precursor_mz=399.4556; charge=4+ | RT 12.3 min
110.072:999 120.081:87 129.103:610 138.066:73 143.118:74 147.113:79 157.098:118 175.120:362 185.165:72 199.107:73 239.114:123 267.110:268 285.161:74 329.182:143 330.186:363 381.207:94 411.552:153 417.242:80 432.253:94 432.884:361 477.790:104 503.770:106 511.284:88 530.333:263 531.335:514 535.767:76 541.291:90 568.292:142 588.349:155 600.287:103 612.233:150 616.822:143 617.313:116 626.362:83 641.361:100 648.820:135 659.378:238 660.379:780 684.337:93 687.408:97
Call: AGVAPEMM(+15.99)VHRGPAR 50%; else AGVAPEM(+15.99)MVHRGPAR 40%
Positional isomers that this scan does not fully resolve.
From protein: Dihydroxy-acid dehydratase (ilvD, A0A6N7INU7)
Position in protein: 390-404
Fragment matches, assuming the first: 110.072 is Imm-H, 175.120 is y1, 432.884 is y11 3+, 616.822 is y11-CH4SO 2+, 568.292 is y10-CH4SO 2+, 648.820 is y11 2+, 503.770 is y9-CH4SO 2+, 600.287 is y10 2+, 684.337 is y12 2+, 535.767 is y9 2+

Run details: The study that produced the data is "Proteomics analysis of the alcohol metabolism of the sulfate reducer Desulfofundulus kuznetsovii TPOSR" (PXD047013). Taxonomy: Desulfofundulus sp. TPOSR. Cleavage enzyme: trypsin. Precursors were fragmented using HCD; instrument: Orbitrap Exploris 480.